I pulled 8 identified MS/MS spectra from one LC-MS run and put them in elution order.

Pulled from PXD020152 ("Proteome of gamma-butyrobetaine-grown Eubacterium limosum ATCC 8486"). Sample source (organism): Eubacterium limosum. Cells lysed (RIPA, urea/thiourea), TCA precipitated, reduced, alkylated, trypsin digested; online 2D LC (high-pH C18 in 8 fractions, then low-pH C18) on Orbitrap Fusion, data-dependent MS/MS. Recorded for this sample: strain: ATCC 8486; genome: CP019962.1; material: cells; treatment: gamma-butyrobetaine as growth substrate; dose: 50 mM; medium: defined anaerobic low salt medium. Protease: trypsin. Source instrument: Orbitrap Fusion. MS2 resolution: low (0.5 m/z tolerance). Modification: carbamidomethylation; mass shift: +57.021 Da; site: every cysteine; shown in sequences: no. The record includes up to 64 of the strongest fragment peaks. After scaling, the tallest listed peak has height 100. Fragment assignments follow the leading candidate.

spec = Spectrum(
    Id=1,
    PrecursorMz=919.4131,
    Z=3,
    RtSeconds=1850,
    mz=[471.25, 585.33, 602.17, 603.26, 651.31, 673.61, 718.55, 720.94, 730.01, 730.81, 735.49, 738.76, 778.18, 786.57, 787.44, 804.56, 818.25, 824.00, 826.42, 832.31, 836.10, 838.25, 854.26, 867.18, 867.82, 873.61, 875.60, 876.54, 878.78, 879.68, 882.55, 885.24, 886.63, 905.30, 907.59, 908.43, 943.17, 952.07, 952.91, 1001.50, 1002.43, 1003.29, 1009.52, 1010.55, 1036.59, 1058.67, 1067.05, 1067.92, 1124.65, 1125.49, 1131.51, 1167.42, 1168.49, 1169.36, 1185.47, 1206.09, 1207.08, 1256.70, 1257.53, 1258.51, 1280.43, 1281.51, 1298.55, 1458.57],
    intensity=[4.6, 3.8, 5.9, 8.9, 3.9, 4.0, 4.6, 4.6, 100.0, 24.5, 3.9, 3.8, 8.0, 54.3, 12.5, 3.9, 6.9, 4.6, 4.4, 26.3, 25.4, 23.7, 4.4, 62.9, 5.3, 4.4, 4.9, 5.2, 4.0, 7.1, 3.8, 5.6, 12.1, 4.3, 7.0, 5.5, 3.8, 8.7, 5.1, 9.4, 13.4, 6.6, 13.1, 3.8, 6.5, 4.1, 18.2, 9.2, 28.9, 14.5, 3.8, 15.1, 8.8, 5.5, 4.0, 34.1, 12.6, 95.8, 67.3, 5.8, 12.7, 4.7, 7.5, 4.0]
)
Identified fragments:
651.31	y5
867.18	y7 +TD
1458.57	y13
730.01	y13++
786.57	y14++ +L
836.10	y15++ +V
886.63	y16++ +T
952.07	y17++ +M
1009.52	y18++ +D
1067.05	y19++ +D
1124.65	y20++ +D
1206.09	y21++ +Y
1256.70	y22++ +T
838.25	y22+++
854.26	b7
1185.47	b10 +MTV
1298.55	b11 +L
824.00	b15++
1280.43	b11-H2O
1167.42	y10 or b10-H2O
1281.51	b11-H2O iso1
Ranked matches:
#1 LMTYDDDMTVLPGHGENTDIAYER - 0.99

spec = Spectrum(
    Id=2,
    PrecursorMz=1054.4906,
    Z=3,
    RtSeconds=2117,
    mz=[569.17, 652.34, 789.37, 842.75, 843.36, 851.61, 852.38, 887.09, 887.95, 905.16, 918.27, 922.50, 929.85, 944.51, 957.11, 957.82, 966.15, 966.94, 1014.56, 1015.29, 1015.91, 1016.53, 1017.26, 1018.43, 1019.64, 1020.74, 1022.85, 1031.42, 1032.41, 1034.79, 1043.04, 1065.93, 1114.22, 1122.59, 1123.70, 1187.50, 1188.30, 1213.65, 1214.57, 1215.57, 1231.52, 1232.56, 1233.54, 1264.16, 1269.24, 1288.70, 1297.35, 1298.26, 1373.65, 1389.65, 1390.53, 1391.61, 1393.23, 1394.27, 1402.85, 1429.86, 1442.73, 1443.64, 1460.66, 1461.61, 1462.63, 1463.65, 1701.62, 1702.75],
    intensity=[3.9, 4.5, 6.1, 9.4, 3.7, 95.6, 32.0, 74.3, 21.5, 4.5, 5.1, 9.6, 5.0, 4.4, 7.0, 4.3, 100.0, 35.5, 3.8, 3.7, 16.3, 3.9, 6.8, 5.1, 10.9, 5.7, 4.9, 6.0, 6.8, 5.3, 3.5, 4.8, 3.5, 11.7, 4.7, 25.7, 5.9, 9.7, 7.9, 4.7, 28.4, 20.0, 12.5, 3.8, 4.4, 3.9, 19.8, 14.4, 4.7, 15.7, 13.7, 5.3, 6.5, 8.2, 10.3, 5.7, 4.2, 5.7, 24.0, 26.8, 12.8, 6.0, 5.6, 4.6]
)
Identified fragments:
652.34	y6
944.51	y8 +YE
1701.62	y16
851.61	y16++
887.09	y17++ +A
922.50	y18++ +A
966.15	y19++ +S
1015.91	y20++ +V
1122.59	y22++ +IT
1187.50	y23++ +E
1297.35	y25++ +GY
569.17	b5
789.37	b7 +GY
918.27	b8 +E
1031.42	b9 +I
1231.52	b11 +TV
1389.65	b13 +SA
1460.66	b14 +A
1442.73	b14-H2O
1443.64	b14-NH3
842.75	y16-H2O++ or y16-NH3++
1213.65	b11-H2O or y11-NH3
1232.56	b11 iso1
1390.53	b13 iso1
1461.61	b14 iso1
1702.75	y16 iso1
Ranked matches:
#1 DNEPIGYEITVSAAPDSDGNTAYEYIASAK - 0.90

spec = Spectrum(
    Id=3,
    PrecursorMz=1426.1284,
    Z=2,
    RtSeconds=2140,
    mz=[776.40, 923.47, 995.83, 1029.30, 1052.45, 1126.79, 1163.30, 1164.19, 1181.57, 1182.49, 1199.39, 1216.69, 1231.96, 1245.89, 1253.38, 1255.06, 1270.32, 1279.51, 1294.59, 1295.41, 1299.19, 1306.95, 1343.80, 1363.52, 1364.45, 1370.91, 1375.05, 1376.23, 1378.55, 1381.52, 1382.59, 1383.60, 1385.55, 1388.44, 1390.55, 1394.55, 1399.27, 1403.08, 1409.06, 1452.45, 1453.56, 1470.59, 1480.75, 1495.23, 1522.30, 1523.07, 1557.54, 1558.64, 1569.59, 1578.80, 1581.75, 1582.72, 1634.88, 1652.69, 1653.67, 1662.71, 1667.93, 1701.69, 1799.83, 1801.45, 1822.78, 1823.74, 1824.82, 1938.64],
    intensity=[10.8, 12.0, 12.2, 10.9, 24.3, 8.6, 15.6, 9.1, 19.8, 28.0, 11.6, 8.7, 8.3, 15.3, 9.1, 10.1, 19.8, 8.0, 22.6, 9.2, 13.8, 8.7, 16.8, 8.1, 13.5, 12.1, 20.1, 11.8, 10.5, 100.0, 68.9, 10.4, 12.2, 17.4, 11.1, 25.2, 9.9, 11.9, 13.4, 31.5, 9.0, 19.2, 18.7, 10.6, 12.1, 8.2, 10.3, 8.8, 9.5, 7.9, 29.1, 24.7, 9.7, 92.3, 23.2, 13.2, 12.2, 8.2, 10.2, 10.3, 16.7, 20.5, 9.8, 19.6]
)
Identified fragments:
776.40	y7
923.47	y8 +F
1052.45	y9 +E
1181.57	y10 +E
1294.59	y11 +L
1381.52	y12 +S
1480.75	y13 +V
1581.75	y14 +T
1652.69	y15 +A
1822.78	y17 +GI
1029.30	b9
1199.39	b11 +GI
1270.32	b12 +A
1470.59	b14 +TV
1557.54	b15 +S
1799.83	b17 +LE
1363.52	y12-H2O
1182.49	b11-NH3
1253.38	b12-NH3
1452.45	b14-H2O
1295.41	y11 iso1
1382.59	y12 iso1
1558.64	b15 iso1
1582.72	y14 iso1
1823.74	y17 iso1
Ranked matches:
#1 M[Oxidation]ESANYSDDGIATVSLEEFTNVDEAK - 0.90

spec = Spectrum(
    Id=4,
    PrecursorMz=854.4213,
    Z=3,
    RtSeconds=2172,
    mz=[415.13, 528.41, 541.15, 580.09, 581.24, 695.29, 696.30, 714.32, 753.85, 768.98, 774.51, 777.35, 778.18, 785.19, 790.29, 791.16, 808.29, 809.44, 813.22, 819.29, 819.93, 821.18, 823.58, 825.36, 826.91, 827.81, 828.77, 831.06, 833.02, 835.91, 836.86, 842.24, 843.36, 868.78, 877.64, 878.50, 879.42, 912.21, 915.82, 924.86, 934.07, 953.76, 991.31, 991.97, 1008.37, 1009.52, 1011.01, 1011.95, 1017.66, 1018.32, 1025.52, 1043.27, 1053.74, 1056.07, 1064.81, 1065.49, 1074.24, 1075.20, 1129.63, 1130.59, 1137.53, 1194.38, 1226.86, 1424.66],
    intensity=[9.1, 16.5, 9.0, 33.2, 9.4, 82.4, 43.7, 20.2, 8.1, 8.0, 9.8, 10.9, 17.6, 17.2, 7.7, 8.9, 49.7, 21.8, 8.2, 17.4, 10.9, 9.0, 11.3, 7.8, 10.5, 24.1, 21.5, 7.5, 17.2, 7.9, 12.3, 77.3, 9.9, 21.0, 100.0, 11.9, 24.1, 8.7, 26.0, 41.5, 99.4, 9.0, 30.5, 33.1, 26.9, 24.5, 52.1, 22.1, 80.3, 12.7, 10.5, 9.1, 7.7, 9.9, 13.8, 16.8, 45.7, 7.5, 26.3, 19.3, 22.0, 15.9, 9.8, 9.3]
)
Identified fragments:
580.09	y4
695.29	y5 +D
808.29	y6 +L
879.42	y7 +A
1008.37	y8 +E
1137.53	y9 +E
1017.66	y16++
1074.24	y17++ +I
415.13	b4
528.41	b5 +I
714.32	b6 +W
1424.66	b12
777.35	b13++ +E
877.64	b15++ +EA
934.07	b16++ +L
991.97	b17++ +D
1129.63	b19++ +FE
1194.38	b20++ +E
790.29	y6-H2O
825.36	b7-NH3
833.02	b14-H2O++
1056.07	b18-H2O++
842.24	b7 or b14++
924.86	y15++ or b16-H2O++
1064.81	b18++ or y17-H2O++
581.24	y4 iso1
696.30	y5 iso1
809.44	y6 iso1
Ranked matches:
#1 TAEIIWQPDEKIEEALDFEER - 0.99

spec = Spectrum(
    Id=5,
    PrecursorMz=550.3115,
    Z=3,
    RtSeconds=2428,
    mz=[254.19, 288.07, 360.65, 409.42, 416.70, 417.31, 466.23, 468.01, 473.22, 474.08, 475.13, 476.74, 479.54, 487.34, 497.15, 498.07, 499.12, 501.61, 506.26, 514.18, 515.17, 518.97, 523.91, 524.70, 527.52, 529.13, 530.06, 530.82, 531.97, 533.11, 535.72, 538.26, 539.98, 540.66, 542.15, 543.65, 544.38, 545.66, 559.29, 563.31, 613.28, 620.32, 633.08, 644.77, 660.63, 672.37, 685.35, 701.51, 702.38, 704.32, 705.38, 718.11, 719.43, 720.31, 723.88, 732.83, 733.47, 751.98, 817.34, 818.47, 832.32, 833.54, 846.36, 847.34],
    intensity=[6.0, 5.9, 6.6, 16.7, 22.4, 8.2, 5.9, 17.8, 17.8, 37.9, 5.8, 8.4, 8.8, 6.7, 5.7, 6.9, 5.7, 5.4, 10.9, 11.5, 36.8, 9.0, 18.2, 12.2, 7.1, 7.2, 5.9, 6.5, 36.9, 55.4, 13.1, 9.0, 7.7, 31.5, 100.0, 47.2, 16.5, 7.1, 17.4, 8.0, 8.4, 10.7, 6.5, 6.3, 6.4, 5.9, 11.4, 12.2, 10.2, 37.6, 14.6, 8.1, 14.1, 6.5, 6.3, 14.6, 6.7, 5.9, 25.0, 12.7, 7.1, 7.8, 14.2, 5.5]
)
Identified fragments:
474.08	y4
704.32	y6 +DD
817.34	y7 +I
409.42	y7++
515.17	y9++ +VL
543.65	y10++ +G
563.31	b5
620.32	b6 +G
719.43	b7 +V
832.32	b8 +L
416.70	b8++
473.22	b9++ +I
530.82	b10++ +D
644.77	b12++ +DI
701.51	b13++ +I
751.98	b14++ +T
475.13	y4 iso1
705.38	y6 iso1
720.31	b7 iso1
818.47	y7 iso1
Ranked matches:
#1 SQAYIGVLIDDIITK - 0.90

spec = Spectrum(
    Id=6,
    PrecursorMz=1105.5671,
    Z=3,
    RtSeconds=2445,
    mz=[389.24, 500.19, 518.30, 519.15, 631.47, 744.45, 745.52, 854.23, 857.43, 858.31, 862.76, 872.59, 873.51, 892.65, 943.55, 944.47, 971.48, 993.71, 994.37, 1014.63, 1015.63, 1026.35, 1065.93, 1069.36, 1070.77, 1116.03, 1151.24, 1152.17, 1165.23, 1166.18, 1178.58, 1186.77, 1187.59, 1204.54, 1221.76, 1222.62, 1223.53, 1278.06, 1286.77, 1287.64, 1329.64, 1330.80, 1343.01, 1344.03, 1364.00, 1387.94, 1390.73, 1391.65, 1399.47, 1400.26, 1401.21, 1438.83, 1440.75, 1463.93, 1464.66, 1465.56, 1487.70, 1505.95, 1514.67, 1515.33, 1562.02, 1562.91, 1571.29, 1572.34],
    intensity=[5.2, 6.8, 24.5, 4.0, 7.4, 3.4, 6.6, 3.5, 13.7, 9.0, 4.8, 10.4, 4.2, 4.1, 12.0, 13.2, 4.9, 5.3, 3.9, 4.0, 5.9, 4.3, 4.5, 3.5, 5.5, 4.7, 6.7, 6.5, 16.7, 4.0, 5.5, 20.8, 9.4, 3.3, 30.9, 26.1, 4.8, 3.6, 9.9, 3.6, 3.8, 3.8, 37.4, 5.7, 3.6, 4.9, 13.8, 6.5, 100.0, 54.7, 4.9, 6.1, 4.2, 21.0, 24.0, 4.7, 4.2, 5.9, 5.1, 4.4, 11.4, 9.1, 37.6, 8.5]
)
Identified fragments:
389.24	y3 +TIR
518.30	y4 +E
631.47	y5 +L
744.45	y6 +I
872.59	y7 +Q
943.55	y8 +A
1014.63	y9 +A
1329.64	y12 +DEA
1440.75	b14
862.76	b17++ +PDA
993.71	b19++ +YV
1151.24	b22++ +DEA
1186.77	b23++ +A
1221.76	b24++ +A
1343.01	b26++ +QI
1399.47	b27++ +L
1463.93	b28++ +E
1562.02	b30-H2O++
519.15	y4 iso1
873.51	y7 iso1
1330.80	y12 iso1
Ranked matches:
#1 ELVVGAVNAQTDKDPDAYVDEAAAQILETIR - 0.90

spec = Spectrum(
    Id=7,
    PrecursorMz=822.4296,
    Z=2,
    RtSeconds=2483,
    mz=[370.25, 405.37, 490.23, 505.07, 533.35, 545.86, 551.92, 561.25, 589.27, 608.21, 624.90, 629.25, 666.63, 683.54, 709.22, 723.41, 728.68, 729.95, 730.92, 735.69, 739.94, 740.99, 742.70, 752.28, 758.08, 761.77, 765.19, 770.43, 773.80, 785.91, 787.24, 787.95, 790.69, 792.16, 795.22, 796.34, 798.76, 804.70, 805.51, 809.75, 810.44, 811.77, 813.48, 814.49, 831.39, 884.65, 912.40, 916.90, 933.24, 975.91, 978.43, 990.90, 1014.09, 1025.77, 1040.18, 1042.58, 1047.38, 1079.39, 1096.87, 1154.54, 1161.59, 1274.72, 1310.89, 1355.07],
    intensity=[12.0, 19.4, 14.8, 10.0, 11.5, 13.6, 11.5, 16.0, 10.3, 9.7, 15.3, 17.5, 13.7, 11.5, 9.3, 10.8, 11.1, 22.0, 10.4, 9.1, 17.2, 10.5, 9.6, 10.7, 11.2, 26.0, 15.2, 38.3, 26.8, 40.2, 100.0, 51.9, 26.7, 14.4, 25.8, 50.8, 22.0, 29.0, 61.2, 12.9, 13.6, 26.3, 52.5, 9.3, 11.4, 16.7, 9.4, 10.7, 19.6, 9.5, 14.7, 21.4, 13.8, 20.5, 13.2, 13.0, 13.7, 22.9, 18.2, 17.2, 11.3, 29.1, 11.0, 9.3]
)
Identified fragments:
490.23	y4
831.39	y7 +VLE
1047.38	y9 +SE
1161.59	y10 +N
1274.72	y11 +L
787.24	y14++ +LNA
370.25	b4
912.40	b9
1025.77	b10 +L
1154.54	b11 +E
Ranked matches:
#1 ALNALNSEVLEDLDK - 0.99

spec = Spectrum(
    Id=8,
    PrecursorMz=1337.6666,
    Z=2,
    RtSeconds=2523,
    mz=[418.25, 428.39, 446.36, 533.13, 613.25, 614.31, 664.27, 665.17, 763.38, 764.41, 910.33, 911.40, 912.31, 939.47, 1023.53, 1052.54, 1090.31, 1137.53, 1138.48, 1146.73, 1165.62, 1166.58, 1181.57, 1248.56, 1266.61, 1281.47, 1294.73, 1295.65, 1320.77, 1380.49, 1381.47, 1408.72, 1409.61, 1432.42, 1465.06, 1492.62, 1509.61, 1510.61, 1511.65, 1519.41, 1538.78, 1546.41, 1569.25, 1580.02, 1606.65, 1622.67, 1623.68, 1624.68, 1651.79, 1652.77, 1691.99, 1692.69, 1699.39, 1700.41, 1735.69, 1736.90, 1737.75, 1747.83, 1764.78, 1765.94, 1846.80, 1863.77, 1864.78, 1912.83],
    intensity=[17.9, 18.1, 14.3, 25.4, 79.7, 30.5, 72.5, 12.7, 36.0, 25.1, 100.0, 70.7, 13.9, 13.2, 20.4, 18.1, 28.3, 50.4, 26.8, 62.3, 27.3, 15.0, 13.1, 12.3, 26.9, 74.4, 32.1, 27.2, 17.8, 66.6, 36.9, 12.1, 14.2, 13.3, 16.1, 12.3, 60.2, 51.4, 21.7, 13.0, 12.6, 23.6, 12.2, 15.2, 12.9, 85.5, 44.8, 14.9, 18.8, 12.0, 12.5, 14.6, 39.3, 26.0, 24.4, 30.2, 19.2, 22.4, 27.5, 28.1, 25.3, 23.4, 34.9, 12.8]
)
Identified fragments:
418.25	y3 +QDR
533.13	y4 +D
664.27	y5 +M
763.38	y6 +V
910.33	y7 +F
1023.53	y8 +I
1137.53	y9 +N
1266.61	y10 +E
1380.49	y11 +N
1509.61	y12 +E
1622.67	y13 +L
1735.69	y14 +I
1863.77	y15 +Q
1090.31	y18++ +PAF
1146.73	y19++ +L
1281.47	y22++ +PGD
939.47	b9
1052.54	b10 +I
1165.62	b11 +L
1294.73	b12 +E
1408.72	b13 +N
1651.79	b15 +EN
1764.78	b16 +I
1248.56	y10-H2O
1492.62	y12-NH3
1846.80	y15-NH3
1747.83	b16-NH3
665.17	y5 iso1
911.40	y7 iso1
1138.48	y9 iso1
1166.58	b11 iso1
1295.65	b12 iso1
1381.47	y11 iso1
1510.61	y12 iso1
1623.68	y13 iso1
1652.77	b15 iso1
1765.94	b16 iso1
Ranked matches:
#1 IPGDLPAFQILENENIFVMDQDR - 0.99